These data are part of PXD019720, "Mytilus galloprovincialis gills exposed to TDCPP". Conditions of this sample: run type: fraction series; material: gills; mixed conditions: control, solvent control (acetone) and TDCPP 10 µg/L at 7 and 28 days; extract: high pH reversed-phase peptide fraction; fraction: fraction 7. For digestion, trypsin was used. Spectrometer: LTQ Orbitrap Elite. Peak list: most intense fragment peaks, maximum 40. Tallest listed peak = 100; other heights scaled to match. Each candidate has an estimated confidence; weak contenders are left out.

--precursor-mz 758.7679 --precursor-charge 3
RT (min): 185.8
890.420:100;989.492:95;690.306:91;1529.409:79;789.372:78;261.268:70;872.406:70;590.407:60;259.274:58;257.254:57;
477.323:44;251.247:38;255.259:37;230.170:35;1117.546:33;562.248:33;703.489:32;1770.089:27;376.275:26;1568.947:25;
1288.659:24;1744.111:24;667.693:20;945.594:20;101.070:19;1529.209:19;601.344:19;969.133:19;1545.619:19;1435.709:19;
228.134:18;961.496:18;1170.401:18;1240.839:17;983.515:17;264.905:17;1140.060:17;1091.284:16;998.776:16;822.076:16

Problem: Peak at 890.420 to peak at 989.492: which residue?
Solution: The difference is 99.072, which corresponds to valine (V), residue mass 99.068.

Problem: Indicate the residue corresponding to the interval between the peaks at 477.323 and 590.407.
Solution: Gap 113.084: leucine or isoleucine (L/I), residue mass 113.084.

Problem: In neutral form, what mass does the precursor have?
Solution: 2273.282 Da, the result of (m/z minus 1.00728) times 3.

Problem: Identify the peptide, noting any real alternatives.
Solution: [+229.1629]-GC[+57.0215]DQVTVQVLNQLITK[+229.1629]
Estimated probability: 99%

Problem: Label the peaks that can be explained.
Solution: 101.070 -> Q immonium | 228.134 -> internal QV | 230.170 -> cleaved tag | 376.275 -> y(1)+ | 477.323 -> y(2)+ | 562.248 -> b(3)+ | 590.407 -> y(3)+ | 690.306 -> b(4)+ | 703.489 -> y(4)+ | 789.372 -> b(5)+ | 872.406 -> b(6)-H2O+ | 890.420 -> b(6)+ | 945.594 -> y(6)+ | 961.496 -> a(7)+ | 989.492 -> b(7)+ | 1117.546 -> b(8)+

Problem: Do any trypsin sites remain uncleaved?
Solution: No.

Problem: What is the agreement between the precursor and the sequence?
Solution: The expected m/z is 758.7679, making the error 0.0 ppm.

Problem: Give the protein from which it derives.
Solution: Vacuolar protein sorting-associated protein 35 (MGAL_10B000338, A0A8B6DMH6), residues 96 to 111.

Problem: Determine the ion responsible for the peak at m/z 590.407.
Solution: At m/z 590.407 the ion is y(3)+, which denotes the last 3 residues (ITK), charge 1+.